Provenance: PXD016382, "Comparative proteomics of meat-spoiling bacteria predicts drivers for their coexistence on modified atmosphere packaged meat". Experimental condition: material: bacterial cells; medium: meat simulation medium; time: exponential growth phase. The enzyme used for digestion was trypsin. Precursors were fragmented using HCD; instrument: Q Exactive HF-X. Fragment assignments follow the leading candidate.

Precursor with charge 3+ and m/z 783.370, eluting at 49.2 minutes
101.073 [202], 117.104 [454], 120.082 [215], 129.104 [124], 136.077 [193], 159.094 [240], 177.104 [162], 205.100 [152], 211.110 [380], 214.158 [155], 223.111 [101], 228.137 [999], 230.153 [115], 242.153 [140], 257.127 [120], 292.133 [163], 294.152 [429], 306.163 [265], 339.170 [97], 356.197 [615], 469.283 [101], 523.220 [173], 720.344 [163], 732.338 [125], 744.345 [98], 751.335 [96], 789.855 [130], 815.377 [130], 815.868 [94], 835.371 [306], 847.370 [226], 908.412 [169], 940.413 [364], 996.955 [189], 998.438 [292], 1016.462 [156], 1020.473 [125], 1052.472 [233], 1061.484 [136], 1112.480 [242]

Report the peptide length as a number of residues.
Number of residues: 19.

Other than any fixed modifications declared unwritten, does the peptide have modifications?
Yes. Reportable: oxidation on M18.

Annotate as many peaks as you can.
y2 = 294.15; y4 = 523.22; y6 = 751.34; y8 = 1016.46; y12++ = 732.34; y13++ = 789.86; y14++ = 847.37; y15++ = 940.41; y16++ = 996.96; b2 = 228.14; b3 = 356.20; b4 = 469.28; y1-H2O = 129.10; y2-CH4SO = 230.15; y15-CH4SO++ = 908.41; y17-NH3++ = 1052.47; b2-NH3 = 211.11; b3-NH3 = 339.17; int(QL-CO) = 214.16; int(QL) = 242.15; int(QQ) = 257.13; imm Q = 101.07; imm F = 120.08; imm W = 159.09

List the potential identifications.
VQQLWDDFQTAHQLDNDM[Oxidation]K (prob. 99%)

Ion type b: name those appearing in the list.
b2, b3 and b4.

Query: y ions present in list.
y2, y4, y6, y8, y12, y13, y14, y15 and y16.

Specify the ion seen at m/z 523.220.
m/z 523.220 is assigned as y4, that is, the last 4 residues (NDMK), charge 1+.

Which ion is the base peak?
That's b2 at m/z 228.137, in other words the first 2 residues (VQ), charge 1+.